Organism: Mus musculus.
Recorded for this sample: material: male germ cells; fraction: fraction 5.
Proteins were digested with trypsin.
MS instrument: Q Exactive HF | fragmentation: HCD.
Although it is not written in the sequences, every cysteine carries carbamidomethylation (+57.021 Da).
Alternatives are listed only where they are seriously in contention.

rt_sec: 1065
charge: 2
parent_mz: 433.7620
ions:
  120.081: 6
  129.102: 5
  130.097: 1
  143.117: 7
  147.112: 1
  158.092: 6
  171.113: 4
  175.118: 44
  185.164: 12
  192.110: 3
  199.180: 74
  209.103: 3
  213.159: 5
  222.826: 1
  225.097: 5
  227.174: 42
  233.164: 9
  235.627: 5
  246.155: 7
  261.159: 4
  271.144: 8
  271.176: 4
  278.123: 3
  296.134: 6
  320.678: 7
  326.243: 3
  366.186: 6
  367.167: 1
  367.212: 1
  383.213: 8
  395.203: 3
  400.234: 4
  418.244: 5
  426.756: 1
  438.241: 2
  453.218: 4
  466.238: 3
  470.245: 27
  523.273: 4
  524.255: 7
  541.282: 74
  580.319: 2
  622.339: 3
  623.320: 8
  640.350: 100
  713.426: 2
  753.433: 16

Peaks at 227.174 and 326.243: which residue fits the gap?
The peaks are 99.069 apart, matching valine (V) with residue mass 99.068.

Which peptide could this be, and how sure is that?
LLVASHAR - 99%

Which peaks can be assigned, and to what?
y1 = 175.118, y2 = 246.155, y3 = 383.213, y4 = 470.245, y4(2+) = 235.627, y5 = 541.282, y5(2+) = 271.144, y6 = 640.350, y6(2+) = 320.678, y7 = 753.433, b2 = 227.174, b3 = 326.243, y1-NH3 = 158.092, y3-NH3 = 366.186, y4-NH3 = 453.218, y5-H2O = 523.273, y5-NH3 = 524.255, y6-H2O = 622.339, y6-NH3 = 623.320, a2 = 199.180, int(VA-CO) = 143.117, int(VA) = 171.113, int(LV-CO) = 185.164, int(HA) = 209.103, int(LV) = 213.159, int(SH) = 225.097, int(ASH-H2O) = 278.123, int(ASH) = 296.134, int(VASH) = 395.203

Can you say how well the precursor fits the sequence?
With a calculated m/z of 433.7640, the error comes to -4.5 ppm.

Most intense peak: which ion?
For m/z 640.350, the assignment is y6: the last 6 residues (VASHAR), charge 1+.

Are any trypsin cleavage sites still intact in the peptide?
Zero missed sites.